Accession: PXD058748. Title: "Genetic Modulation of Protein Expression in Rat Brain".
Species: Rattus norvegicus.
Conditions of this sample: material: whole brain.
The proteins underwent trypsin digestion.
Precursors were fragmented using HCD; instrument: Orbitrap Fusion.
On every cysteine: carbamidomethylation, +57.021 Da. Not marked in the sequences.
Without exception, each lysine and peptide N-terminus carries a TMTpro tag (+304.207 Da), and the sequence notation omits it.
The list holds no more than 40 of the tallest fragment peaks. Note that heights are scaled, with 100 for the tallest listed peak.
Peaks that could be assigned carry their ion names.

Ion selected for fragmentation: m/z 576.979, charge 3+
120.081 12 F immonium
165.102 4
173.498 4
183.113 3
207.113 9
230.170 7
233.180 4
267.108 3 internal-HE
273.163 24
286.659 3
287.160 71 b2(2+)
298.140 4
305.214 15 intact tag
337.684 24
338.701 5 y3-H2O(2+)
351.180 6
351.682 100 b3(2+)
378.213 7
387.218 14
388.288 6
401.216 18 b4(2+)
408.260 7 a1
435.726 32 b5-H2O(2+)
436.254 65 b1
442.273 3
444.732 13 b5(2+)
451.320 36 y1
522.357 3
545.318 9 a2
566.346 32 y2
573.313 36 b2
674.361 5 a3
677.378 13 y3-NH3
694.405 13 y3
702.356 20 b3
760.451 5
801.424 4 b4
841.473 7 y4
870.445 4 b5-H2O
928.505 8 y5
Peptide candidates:
  MHEVSFQDK (confidence 0.99)
Theoretical neutral mass: 1727.9162 Da
Bond coverage: 8 of 8
Protein: Kinesin heavy chain isoform 5C (Kif5c, P56536)
Order not fixed by the main ion series: none